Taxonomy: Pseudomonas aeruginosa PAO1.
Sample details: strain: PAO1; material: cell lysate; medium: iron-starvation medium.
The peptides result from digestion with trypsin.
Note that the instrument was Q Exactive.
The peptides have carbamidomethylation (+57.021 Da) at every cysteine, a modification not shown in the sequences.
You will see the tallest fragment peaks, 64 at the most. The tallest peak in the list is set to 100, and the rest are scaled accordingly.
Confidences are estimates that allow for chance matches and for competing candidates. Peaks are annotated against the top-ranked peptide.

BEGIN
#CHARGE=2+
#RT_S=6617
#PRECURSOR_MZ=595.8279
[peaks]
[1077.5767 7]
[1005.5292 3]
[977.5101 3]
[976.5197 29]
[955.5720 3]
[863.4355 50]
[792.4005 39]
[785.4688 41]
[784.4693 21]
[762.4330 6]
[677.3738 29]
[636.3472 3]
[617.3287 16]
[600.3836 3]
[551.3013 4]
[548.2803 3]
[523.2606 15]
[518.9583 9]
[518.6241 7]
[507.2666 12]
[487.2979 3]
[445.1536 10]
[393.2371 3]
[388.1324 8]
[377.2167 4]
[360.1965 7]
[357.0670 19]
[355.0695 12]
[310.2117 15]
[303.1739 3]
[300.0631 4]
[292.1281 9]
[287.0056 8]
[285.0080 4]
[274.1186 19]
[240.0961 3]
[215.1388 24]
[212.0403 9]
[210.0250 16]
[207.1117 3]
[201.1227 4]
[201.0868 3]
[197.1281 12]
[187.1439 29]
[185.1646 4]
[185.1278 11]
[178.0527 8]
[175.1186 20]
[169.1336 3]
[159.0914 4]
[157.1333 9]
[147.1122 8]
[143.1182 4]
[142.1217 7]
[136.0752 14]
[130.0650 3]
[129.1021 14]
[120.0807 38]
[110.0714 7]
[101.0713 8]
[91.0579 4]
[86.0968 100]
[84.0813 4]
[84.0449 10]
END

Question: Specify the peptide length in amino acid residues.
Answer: The peptide has 11 residues.

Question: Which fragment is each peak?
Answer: {"y1+ +R": 175.1186, "y2+ +Q": 303.1739, "y3+ +G": 360.1965, "y4+ +F": 507.2666, "y6+ +GL": 677.3738, "y7+ +D": 792.4005, "y8+ +A": 863.4355, "y9+ +L": 976.5197, "y10+ +T": 1077.5767, "b2+ +LT": 215.1388, "b2-H2O+": 197.1281, "b3-H2O+": 310.2117, "a2+": 187.1439, "int LA-CO": 157.1333, "int LA": 185.1278, "immonium Q-NH3": 84.0449, "immonium L/I": 86.0968, "immonium Q": 101.0713, "immonium F": 120.0807}

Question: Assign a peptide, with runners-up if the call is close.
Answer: {"LTLADGLFGQR": 0.99}

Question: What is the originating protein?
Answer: Arylamine N-acetyltransferase (PA4827, Q9HUY3), residues 221 to 231.

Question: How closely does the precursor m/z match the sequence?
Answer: m/z (calc) = 595.8300; error = -3.6 ppm.